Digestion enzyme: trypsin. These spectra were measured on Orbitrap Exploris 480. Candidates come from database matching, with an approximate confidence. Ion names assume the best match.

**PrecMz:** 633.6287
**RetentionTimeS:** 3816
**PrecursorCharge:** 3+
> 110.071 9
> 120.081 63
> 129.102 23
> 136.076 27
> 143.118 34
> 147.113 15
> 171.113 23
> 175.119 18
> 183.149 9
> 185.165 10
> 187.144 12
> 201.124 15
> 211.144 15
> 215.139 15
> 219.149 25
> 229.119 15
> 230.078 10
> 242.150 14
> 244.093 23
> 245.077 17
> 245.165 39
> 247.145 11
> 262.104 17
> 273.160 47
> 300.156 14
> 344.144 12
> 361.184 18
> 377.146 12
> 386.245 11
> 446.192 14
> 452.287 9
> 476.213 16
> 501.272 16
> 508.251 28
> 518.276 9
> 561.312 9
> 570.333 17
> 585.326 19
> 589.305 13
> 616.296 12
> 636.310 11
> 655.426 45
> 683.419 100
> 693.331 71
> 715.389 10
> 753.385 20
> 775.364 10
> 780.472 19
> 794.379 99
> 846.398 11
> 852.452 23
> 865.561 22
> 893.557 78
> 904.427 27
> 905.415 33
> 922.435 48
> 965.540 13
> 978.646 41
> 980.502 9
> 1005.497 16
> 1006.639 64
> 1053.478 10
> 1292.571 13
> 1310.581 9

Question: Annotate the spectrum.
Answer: 794.379: y7; 693.331: y6; 120.081: immonium F; 922.435: y8; 905.415: y8-NH3; 508.251: y4; 904.427: y8-H2O; 219.149: a2; 175.119: y1; 361.184: b3; 476.213: b4; 300.156: int DIA; 1292.571: y12-H2O; 377.146: int FND; 636.310: y5; 247.145: b2; 846.398: b8; 775.364: b7; 1053.478: y9; 1310.581: y12

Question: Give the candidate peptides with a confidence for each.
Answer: VFNDIADAMQTGQFGER
P(correct): 99%
Other contenders: nothing close

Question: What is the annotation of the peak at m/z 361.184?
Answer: The m/z 361.184 peak is b3, meaning the first 3 residues (VFN), charge 1+.

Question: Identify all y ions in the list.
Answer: y1, y4, y5, y6, y7, y8, y9 and y12.

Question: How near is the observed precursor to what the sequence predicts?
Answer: m/z (calc) = 633.6282; error = +0.7 ppm.

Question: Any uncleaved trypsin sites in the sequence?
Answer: Missed sites: 0.